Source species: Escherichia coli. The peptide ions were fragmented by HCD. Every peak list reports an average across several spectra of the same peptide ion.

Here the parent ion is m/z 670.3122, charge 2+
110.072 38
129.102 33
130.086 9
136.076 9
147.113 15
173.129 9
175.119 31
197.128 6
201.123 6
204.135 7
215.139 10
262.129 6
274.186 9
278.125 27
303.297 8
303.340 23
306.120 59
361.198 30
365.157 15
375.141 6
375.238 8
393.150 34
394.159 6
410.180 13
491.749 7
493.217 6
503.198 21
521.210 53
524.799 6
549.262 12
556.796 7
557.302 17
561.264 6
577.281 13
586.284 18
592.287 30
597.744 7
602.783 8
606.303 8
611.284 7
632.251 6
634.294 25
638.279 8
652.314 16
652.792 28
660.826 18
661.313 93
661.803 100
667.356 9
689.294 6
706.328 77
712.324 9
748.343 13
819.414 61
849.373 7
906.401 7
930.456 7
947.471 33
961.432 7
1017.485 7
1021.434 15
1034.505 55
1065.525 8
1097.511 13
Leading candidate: Q(-17.03)GHSQINGC(+57.02)TVR [0.99]
Formula: C53H86N20O19S; Calculated monoisotopic mass: 1338.6099 Da; Residues whose order the peaks leave open: Q1-G2, G8-C9
Marked peaks:
ion	m/z
y1	175.119
y2	274.186
y3	375.238
y5	592.287
y6	706.328
y7	819.414
y8	947.471
y9	1034.505
y10++	586.284
b3	306.120
b4	393.150
b5	521.210
b6	634.294
b7	748.343
y8-NH3	930.456
y9-NH3	1017.485
y10-H2O++	577.281
b4-H2O	375.141
b5-H2O	503.198
a3	278.125
a4	365.157
a5	493.217
a6	606.303
parent-H2O++	661.313
parent-NH3++	661.803
internal TV-CO	173.129
internal TV	201.123
internal GHSQ	410.180
imm H	110.072
b4 iso1	394.159